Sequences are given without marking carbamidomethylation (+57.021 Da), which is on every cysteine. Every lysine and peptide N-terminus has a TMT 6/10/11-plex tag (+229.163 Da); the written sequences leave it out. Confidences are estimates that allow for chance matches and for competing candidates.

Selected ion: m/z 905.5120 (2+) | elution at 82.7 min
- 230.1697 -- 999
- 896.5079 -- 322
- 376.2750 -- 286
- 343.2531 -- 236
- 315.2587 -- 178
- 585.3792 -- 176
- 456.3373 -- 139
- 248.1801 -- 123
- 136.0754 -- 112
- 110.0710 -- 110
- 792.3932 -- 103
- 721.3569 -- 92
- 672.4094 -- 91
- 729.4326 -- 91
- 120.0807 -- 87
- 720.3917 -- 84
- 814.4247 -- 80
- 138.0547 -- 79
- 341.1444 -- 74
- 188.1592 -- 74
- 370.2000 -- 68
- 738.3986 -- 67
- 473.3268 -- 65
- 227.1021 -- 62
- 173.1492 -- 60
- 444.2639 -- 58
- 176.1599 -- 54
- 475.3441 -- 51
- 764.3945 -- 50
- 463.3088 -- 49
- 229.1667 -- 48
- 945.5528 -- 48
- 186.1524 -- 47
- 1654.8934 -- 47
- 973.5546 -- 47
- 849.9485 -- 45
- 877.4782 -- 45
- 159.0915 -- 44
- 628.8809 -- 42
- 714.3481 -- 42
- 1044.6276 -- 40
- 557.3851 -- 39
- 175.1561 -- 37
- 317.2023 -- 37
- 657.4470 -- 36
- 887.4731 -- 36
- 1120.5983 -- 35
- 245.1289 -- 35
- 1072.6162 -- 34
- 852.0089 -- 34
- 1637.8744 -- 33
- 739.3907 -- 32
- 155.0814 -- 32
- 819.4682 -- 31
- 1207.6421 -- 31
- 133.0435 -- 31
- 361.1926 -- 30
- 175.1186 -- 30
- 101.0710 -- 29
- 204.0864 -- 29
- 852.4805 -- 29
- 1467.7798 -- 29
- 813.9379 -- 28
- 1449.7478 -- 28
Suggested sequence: no confident match
Neutral mass: 1809.009 Da

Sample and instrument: The sample under study is from Bos taurus. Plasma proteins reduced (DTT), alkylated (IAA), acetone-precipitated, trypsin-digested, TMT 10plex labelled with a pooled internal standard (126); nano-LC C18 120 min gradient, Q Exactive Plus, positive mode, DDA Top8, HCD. Sample conditions: strain: Holstein; material: blood plasma. Digestion: trypsin. Tandem mass spectra were obtained on Q Exactive Plus.